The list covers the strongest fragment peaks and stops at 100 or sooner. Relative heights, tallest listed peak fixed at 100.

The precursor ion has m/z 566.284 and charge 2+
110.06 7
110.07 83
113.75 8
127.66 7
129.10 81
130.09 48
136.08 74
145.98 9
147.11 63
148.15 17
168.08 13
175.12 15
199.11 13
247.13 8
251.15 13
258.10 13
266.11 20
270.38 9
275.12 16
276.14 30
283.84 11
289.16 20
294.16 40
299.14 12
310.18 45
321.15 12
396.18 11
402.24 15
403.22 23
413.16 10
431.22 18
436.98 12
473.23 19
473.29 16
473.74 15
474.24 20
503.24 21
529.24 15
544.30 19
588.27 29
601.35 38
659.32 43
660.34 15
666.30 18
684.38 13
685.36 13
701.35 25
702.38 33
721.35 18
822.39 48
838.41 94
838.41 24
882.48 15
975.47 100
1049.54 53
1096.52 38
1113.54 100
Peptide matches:
* GVHHIDYYK - 0.99
Chemical formula: C53H74N14O14 | Theoretical neutral mass: 1130.5509 Da | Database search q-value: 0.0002
Identified fragments: 147.11 -> y1 | 310.18 -> y2 | 473.23 -> y3 | 588.27 -> y4 | 701.35 -> y5 | 838.41 -> y6 | 975.47 -> y7 | 294.16 -> b3 | 431.22 -> b4 | 544.30 -> b5 | 659.32 -> b6 | 822.39 -> b7 | 130.09 -> y1-NH3 | 276.14 -> b3-H2O | 129.10 -> a2 | 403.22 -> a4 | 247.13 -> internal HH-CO | 251.15 -> internal HI | 275.12 -> internal HH | 503.24 -> internal HHID | 529.24 -> internal HIDY | 110.07 -> imm(H) | 136.08 -> imm(Y)

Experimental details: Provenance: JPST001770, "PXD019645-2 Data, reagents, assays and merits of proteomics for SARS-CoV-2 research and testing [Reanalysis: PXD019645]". The proteins had been digested by trypsin. The instrument was Orbitrap Fusion Lumos.